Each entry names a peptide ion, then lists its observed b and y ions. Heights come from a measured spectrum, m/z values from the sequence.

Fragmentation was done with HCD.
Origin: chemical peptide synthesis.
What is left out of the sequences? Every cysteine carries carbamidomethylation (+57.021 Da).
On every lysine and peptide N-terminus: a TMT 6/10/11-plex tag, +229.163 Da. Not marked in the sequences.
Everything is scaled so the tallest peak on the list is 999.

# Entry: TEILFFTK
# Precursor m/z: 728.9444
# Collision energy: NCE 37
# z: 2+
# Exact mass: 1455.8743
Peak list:
331.218 : 250 "b1"
376.276 : 390 "y1"
460.260 : 999 "b2"
477.323 : 410 "y2"
573.345 : 749 "b3"
624.392 : 490 "y3"
686.429 : 689 "b4"
771.460 : 500 "y4"
833.497 : 480 "b5"
884.544 : 400 "y5"
980.565 : 200 "b6"
997.628 : 180 "y6"
1081.613 : 80 "b7"
1126.671 : 110 "y7"

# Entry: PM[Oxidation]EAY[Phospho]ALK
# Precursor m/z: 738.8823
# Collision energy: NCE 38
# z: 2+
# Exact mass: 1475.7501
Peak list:
327.223 : 50 "b1"
376.276 : 999 "y1"
474.258 : 110 "b2"
489.360 : 280 "y2"
560.397 : 320 "y3"
603.301 : 120 "b3"
674.338 : 90 "b4"
803.427 : 150 "y4"
874.464 : 240 "y5"
917.368 : 40 "b5"
988.405 : 50 "b6"
1003.506 : 50 "y6"
1101.489 : 80 "b7"

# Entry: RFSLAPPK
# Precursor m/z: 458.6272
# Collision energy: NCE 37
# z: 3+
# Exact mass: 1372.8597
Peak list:
193.639 : 50 "b1++"
237.168 : 130 "y2++"
267.173 : 20 "b2++"
285.694 : 340 "y3++"
310.690 : 180 "b3++"
367.232 : 130 "b4++"
376.276 : 360 "y1"
386.271 : 40 "b1"
402.750 : 240 "b5++"
451.276 : 150 "b6++"
473.328 : 999 "y2"
499.803 : 10 "b7++"
570.381 : 300 "y3"
620.372 : 60 "b3"
641.418 : 60 "y4"
733.456 : 150 "b4"
804.493 : 220 "b5"

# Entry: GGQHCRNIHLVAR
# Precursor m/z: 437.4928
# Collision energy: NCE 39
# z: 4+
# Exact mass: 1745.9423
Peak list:
175.119 : 591 "y1"
246.156 : 197 "y2"
298.187 : 84 "y5++"
305.169 : 56 "b4++"
309.159 : 28 "b6+++"
344.213 : 84 "b2"
345.224 : 591 "y3"
347.173 : 98 "b7+++"
385.184 : 42 "b5++"
430.554 : 56 "b9+++"
458.309 : 802 "y4"
463.235 : 197 "b6++"
472.272 : 281 "b3"
520.256 : 999 "b7++"
569.817 : 127 "y9++"
576.798 : 324 "b8++"
595.367 : 141 "y5"
609.331 : 70 "b4"
638.346 : 56 "y10++"
645.328 : 197 "b9++"

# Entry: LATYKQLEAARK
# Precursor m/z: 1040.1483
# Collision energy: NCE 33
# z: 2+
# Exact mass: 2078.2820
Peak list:
343.254 : 859 "b1"
376.276 : 869 "y1"
414.291 : 679 "b2"
515.339 : 450 "b3"
603.414 : 170 "y3"
674.451 : 999 "y4"
678.402 : 230 "b4"
782.982 : 220 "y9++"
803.494 : 290 "y5"
833.506 : 390 "y10++"
852.514 : 470 "b11++"
869.025 : 569 "y11++"
916.578 : 290 "y6"
1035.660 : 260 "b5"
1044.636 : 490 "y7"
1163.719 : 220 "b6"
1401.894 : 320 "y8"
1405.846 : 400 "b8"
1737.042 : 430 "y11"

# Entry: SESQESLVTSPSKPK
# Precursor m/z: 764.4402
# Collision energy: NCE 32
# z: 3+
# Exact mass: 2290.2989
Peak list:
317.202 : 90 "b1"
376.276 : 140 "y1"
415.797 : 80 "y3++"
446.245 : 240 "b2"
459.313 : 30 "y4++"
473.328 : 899 "y2"
507.839 : 999 "y5++"
533.277 : 90 "b3"
551.355 : 559 "y6++"
601.879 : 579 "y7++"
651.413 : 270 "y8++"
661.335 : 170 "b4"
707.955 : 90 "y9++"
751.471 : 210 "y10++"
790.378 : 320 "b5"
815.993 : 80 "y11++"
830.586 : 50 "y3"
877.410 : 500 "b6"
880.022 : 50 "y12++"
909.996 : 709 "b13++"
917.618 : 140 "y4"
923.538 : 180 "y13++"
958.522 : 20 "b14++"
988.059 : 70 "y14++"
990.494 : 539 "b7"
1014.671 : 859 "y5"
1089.562 : 370 "b8"
1101.703 : 290 "y6"
1190.610 : 160 "b9"
1202.751 : 420 "y7"
1277.642 : 120 "b10"
1301.819 : 110 "y8"
1374.695 : 20 "b11"
1414.903 : 30 "y9"
1461.727 : 20 "b12"

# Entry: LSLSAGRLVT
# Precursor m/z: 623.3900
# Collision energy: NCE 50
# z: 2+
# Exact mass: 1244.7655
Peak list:
120.066 : 60 "y1"
219.134 : 60 "y2"
343.254 : 729 "b1"
430.286 : 999 "b2"
457.785 : 230 "b7++"
488.319 : 40 "y4"
543.370 : 569 "b3"
545.341 : 40 "y5"
616.378 : 30 "y6"
630.402 : 759 "b4"
701.440 : 250 "b5"
703.410 : 70 "y7"
758.461 : 300 "b6"
816.494 : 30 "y8"
903.526 : 40 "y9"
1027.646 : 50 "b8"

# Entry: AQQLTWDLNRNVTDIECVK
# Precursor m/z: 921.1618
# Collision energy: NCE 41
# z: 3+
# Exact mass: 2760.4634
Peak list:
301.207 : 719 "b1"
376.276 : 999 "y1"
429.266 : 639 "b2"
475.344 : 280 "y2"
557.324 : 759 "b3"
635.375 : 440 "y3"
670.409 : 519 "b4"
728.399 : 80 "b10++"
764.417 : 320 "y4"
771.456 : 400 "b5"
785.420 : 60 "b11++"
845.461 : 170 "y12++"
877.501 : 350 "y5"
885.478 : 50 "b13++"
942.992 : 280 "b14++"
957.536 : 50 "b6"
992.528 : 110 "y6"
1072.562 : 460 "b7"
1093.576 : 160 "y7"
1299.689 : 60 "b9"

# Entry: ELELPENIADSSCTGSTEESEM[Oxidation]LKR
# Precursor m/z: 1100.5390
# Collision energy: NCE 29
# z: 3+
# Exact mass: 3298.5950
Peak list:
175.119 : 166 "y1"
359.213 : 166 "b1"
396.752 : 83 "y4++"
472.297 : 125 "b2"
504.789 : 125 "y6++"
569.310 : 83 "y7++"
601.339 : 583 "b3"
714.424 : 999 "b4"
756.382 : 83 "y11++"
940.519 : 166 "b6"
973.953 : 375 "y15++"
1031.467 : 42 "y16++"
1054.562 : 291 "b7"
1066.985 : 42 "y17++"
1137.614 : 42 "y7"
1167.646 : 208 "b8"
1238.683 : 125 "b9"
1266.656 : 42 "y8"
1293.597 : 291 "y21++"
1350.139 : 83 "y22++"
1353.710 : 333 "b10"
1414.660 : 42 "y23++"
1440.742 : 83 "b11"
1471.202 : 83 "y24++"
1511.757 : 42 "y11"
1563.249 : 42 "b24++"

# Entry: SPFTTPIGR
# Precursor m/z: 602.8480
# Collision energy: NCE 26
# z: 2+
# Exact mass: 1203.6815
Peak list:
175.119 : 156 "y1"
317.202 : 874 "b1"
442.277 : 94 "y4"
444.751 : 62 "y8++"
543.325 : 62 "y5"
561.323 : 31 "b3"
644.373 : 62 "y6"
662.371 : 62 "b4"
763.419 : 375 "b5"
888.494 : 999 "y8"
973.556 : 125 "b7"
1030.577 : 156 "b8"

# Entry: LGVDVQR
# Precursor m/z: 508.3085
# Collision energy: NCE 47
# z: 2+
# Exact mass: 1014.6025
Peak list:
175.119 : 779 "y1"
303.178 : 90 "y2"
343.254 : 190 "b1"
400.276 : 370 "b2"
402.246 : 609 "y3"
499.344 : 240 "b3"
517.273 : 50 "y4"
614.371 : 999 "b4"
616.341 : 10 "y5"
673.363 : 100 "y6"
713.440 : 40 "b5"

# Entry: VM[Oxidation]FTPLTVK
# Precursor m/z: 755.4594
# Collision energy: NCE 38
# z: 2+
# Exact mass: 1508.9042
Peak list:
329.239 : 769 "b1"
376.276 : 809 "y1"
393.768 : 20 "y5++"
475.344 : 300 "y2"
476.274 : 190 "b2"
576.392 : 330 "y3"
623.342 : 110 "b3"
689.476 : 70 "y4"
786.529 : 999 "y5"
887.576 : 150 "y6"
934.527 : 30 "b6"
1034.645 : 100 "y7"
1134.643 : 20 "b8"
1181.680 : 30 "y8"

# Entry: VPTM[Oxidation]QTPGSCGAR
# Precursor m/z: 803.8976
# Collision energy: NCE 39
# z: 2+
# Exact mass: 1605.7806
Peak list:
175.119 : 120 "y1"
246.156 : 10 "y2"
303.178 : 50 "y3"
329.239 : 999 "b1"
426.291 : 10 "b2"
463.208 : 30 "y4"
527.339 : 30 "b3"
550.240 : 20 "y5"
607.262 : 20 "y6"
639.782 : 20 "y12++"
674.374 : 10 "b4"
704.314 : 330 "y7"
802.433 : 10 "b5"
805.362 : 80 "y8"
903.481 : 30 "b6"
933.421 : 60 "y9"
1278.557 : 70 "y12"